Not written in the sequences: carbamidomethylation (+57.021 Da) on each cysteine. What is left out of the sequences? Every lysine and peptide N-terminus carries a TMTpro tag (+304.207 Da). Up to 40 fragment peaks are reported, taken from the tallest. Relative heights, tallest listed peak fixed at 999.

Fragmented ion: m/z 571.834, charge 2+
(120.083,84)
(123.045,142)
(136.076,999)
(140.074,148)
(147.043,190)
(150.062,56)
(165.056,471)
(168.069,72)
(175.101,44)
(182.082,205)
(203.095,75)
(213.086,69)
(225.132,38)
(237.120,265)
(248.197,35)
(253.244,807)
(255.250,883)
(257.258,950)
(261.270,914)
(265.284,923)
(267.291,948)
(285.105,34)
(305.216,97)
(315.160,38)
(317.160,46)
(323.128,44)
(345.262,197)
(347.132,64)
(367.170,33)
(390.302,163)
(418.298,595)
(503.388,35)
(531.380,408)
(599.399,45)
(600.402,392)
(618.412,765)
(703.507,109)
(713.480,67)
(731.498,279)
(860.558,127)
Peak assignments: {"182.082": "y1 +Y", "418.298": "b1 +I", "531.380": "b2 +I", "618.412": "b3 +S", "731.498": "b4 +L", "860.558": "b5 +E", "600.402": "b3-H2O", "713.480": "b4-H2O", "390.302": "a1", "503.388": "a2", "703.507": "a4", "136.076": "immonium Y", "305.216": "cleaved tag"}
Ranking: {"IISLETY": "98%"}
PTMs: only the fixed ones
Chemical formula: C47[13C]7H88N8[15N]2O16
Theoretical neutral mass: 1141.6555 Da
Matched intensity: 36%
Bonds covered: 6 of 6
Observed mass: 1141.653 Da
Termini: one end was not made by the enzyme

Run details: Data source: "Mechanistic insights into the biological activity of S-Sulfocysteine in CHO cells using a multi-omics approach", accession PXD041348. Organism of origin: Cricetulus griseus. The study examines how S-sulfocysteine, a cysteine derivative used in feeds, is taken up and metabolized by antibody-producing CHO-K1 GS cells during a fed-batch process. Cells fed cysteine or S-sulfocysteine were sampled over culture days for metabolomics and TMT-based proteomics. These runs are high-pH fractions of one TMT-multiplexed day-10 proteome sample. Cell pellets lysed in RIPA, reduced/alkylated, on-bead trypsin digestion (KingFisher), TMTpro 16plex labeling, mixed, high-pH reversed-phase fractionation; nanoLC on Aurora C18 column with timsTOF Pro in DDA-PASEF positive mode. Sample details: run type: fraction series; strain: CHO-K1 GS; material: cells; extract: tryptic peptides, high pH reversed-phase fraction; fraction: fraction 2. The proteins underwent trypsin digestion. Instrument for these spectra: timsTOF Pro.